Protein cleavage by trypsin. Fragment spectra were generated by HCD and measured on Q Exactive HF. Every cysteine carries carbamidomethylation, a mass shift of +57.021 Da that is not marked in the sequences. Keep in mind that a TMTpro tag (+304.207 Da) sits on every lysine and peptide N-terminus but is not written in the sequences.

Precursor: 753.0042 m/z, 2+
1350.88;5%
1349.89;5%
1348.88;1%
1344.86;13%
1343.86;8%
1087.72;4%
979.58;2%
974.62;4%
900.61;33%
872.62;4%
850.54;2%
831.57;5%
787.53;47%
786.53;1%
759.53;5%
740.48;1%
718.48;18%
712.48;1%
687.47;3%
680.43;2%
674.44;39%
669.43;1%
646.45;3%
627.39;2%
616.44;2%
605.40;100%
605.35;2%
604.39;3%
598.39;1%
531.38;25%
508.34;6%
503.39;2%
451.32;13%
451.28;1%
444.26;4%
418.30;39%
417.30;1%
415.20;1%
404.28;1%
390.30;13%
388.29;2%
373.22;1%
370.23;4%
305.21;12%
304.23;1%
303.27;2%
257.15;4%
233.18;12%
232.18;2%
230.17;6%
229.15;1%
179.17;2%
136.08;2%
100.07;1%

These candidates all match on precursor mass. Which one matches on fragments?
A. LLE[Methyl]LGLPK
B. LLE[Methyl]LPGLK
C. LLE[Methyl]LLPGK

Candidate C, LLE[Methyl]LLPGK.

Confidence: 90%
Fragment ions: 451.32 is y1 | 508.34 is y2 | 605.40 is y3 | 718.48 is y4 | 831.57 is y5 | 974.62 is y6 | 1087.72 is y7 | 418.30 is b1 | 531.38 is b2 | 674.44 is b3 | 787.53 is b4 | 900.61 is b5 | 390.30 is a1 | 503.39 is a2 | 646.45 is a3 | 759.53 is a4 | 872.62 is a5 | 229.15 is int LE[Methyl]-CO | 257.15 is int LE[Methyl] | 370.23 is int LE[Methyl]L | 305.21 is cleaved tag